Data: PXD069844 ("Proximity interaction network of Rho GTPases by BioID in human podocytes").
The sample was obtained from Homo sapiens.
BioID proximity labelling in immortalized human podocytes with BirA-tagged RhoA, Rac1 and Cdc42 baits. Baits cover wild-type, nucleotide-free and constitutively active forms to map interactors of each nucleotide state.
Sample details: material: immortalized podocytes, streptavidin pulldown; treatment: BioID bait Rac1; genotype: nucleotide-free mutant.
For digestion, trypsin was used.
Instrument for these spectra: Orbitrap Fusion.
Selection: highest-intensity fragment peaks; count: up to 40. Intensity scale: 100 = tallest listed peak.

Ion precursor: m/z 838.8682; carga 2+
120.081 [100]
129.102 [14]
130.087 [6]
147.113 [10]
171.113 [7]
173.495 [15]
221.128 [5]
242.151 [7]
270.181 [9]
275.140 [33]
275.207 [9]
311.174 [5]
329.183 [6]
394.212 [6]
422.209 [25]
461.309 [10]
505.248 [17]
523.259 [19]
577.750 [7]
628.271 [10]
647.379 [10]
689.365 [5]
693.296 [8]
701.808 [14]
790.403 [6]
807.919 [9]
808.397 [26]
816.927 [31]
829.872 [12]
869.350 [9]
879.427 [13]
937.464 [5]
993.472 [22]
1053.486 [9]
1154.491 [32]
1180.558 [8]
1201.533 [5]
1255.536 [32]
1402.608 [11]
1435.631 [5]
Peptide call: (fo)-VFFTC(cm)NAC(cm)GESVKK (85%); alternatively another sequence or form (15%)
Modified residues: formylation on the N-terminus, carboxymethylation on C5 and carboxymethylation on C8; Monoisotopic mass: 1675.7222 Da; Error: -0.2 ppm; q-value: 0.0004; Precursor neutral mass: 1675.722 Da; Stretches of unproven order: V1-F2, G9-E10, S11-V12
What each peak is: 120.081 = immonium F | 129.102 = y1-H2O | 130.087 = y1-NH3 | 147.113 = y1 | 275.140 = b2 | 275.207 = y2 | 394.212 = a3 | 422.209 = b3 | 461.309 = y4 | 505.248 = b4-H2O | 523.259 = b4 | 577.750 = y10 2+ | 628.271 = y11 2+ | 647.379 = y6 | 693.296 = y12-NH3 2+ | 701.808 = y12 2+ | 808.397 = y7 | 829.872 = p-H2O 2+ | 869.350 = b7 | 879.427 = y8 | 993.472 = y9 | 1154.491 = y10 | 1255.536 = y11 | 1402.608 = y12